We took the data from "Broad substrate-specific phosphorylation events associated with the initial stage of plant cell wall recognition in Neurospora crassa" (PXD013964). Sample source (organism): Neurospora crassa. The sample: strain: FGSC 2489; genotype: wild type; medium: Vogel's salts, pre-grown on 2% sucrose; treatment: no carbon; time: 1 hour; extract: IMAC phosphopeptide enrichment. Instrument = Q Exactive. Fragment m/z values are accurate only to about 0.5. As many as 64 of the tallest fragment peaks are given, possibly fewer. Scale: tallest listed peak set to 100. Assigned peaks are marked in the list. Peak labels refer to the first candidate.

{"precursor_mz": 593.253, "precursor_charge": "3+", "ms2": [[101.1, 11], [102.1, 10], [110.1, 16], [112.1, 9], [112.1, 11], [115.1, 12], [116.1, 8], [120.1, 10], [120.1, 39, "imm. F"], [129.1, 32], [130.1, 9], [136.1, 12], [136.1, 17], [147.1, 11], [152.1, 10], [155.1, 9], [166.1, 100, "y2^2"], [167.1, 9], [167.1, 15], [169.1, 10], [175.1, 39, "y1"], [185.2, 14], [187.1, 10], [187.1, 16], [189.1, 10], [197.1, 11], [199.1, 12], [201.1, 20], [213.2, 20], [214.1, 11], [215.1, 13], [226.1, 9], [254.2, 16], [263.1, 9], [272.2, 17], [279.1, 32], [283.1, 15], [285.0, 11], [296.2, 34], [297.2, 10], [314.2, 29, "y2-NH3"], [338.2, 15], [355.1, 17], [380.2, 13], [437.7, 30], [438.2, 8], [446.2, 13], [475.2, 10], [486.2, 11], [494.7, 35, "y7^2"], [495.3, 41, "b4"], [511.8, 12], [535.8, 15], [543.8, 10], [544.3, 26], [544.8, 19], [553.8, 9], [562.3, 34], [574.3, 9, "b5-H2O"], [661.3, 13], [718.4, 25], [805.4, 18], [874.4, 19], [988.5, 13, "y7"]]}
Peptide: M[Oxidation]SLFPPTPDT[Phospho]S[Phospho]PRR
Estimated confidence: 30%
Next best: M[Oxidation]S[Phospho]LFPPT[Phospho]PDTSPRR (25%); M[Oxidation]S[Phospho]LFPPTPDTS[Phospho]PRR (25%); something unlisted (20%)
The doubt is over which residue is modified.
Neutral mass: 1776.737 Da